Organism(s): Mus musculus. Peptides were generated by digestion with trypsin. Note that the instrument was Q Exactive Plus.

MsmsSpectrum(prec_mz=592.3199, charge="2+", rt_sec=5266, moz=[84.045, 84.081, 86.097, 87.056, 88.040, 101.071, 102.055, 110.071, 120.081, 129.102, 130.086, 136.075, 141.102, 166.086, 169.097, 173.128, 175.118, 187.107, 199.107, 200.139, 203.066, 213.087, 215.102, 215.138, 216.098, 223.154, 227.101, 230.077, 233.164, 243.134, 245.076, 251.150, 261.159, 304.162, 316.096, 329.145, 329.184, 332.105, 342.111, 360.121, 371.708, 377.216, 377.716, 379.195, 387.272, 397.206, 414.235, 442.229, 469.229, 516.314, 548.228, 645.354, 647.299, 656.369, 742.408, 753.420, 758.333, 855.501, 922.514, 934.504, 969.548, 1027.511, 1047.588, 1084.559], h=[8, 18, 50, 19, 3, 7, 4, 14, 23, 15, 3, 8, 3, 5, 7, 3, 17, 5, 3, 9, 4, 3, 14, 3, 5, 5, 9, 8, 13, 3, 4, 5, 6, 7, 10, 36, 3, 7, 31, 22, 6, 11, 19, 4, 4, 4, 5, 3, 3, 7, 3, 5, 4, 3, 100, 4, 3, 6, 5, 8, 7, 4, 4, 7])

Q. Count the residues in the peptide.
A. Its length is 10 residues.

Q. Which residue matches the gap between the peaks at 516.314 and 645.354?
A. The spacing of 129.040 matches glutamate (E), whose residue mass is 129.043.

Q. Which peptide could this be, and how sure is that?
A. VDNLPEELVR 0.99

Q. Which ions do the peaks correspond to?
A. {"y1 +R": 175.118, "y3 +LV": 387.272, "y4 +E": 516.314, "y5 +E": 645.354, "y6 +P": 742.408, "y6^2+": 371.708, "y9 +DNL": 1084.559, "b2 +VD": 215.102, "b3 +N": 329.145, "b4 +L": 442.229, "a2": 187.107, "a4": 414.235, "internal PE-CO": 199.107, "internal EL-CO": 215.138, "internal PE": 227.101, "internal DN": 230.077, "internal EL": 243.134, "internal LPEE": 469.229, "immonium E-H2O": 84.045, "immonium L/I": 86.097, "immonium N": 87.056, "immonium D": 88.040, "immonium E": 102.055}

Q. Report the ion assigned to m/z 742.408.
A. Peak at m/z 742.408, assigned y6: the last 6 residues (PEELVR), charge 1+.

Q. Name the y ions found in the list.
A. y1, y3, y4, y5, y6 and y9.

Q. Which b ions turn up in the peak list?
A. b2, b3 and b4.

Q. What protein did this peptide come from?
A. Synaptotagmin-like protein 2 (Sytl2, Q99N50), residues 525 to 534.